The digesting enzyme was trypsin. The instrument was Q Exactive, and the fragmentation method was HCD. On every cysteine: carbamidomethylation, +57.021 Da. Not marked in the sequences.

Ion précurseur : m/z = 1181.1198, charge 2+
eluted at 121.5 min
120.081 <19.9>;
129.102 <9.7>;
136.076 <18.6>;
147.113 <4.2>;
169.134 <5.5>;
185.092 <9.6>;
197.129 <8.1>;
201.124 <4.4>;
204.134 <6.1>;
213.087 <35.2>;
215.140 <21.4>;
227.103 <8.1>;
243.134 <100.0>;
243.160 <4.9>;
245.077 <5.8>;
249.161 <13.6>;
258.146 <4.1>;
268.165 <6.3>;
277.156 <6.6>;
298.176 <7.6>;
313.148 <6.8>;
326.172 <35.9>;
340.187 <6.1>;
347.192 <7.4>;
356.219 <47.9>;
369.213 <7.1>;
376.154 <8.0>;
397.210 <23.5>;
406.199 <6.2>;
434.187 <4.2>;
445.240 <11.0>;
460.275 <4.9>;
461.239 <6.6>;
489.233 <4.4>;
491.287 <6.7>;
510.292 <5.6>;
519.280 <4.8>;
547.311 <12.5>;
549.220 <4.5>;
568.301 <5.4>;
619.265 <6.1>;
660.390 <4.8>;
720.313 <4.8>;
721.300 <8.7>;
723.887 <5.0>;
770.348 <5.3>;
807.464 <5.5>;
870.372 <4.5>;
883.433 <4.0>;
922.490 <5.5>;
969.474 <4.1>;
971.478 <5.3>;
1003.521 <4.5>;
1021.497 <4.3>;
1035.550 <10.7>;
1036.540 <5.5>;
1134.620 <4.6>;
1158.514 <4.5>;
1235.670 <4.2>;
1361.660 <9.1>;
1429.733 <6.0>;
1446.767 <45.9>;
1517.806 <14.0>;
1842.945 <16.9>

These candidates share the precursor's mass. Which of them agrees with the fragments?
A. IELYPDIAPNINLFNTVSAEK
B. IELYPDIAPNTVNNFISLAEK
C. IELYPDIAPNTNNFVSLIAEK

Choice B, IELYPDIAPNTVNNFISLAEK. Matched b and y fragment ions: 11 for A, 17 for B and 14 for C.

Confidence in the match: near certain, 99%
Peak labels: 120.081 is imm. F; 129.102 is y1-H2O; 136.076 is imm. Y; 147.113 is y1; 185.092 is internal PD-CO; 201.124 is internal TV; 213.087 is internal PD; 215.140 is a2; 243.134 is b2; 249.161 is internal LY-CO; 258.146 is y2-H2O; 277.156 is internal LY; 326.172 is internal PDI; 347.192 is y3; 356.219 is b3; 376.154 is internal YPD; 397.210 is internal PDIA; 406.199 is internal ELY; 460.275 is y4; 489.233 is internal LYPD; 491.287 is a4; 519.280 is b4; 547.311 is y5; 660.390 is y6; 723.887 is y13(2+); 807.464 is y7; 1003.521 is y18(2+); 1035.550 is y9; 1134.620 is y10; 1235.670 is y11; 1429.733 is y13-NH3; 1446.767 is y13; 1517.806 is y14; 1842.945 is y17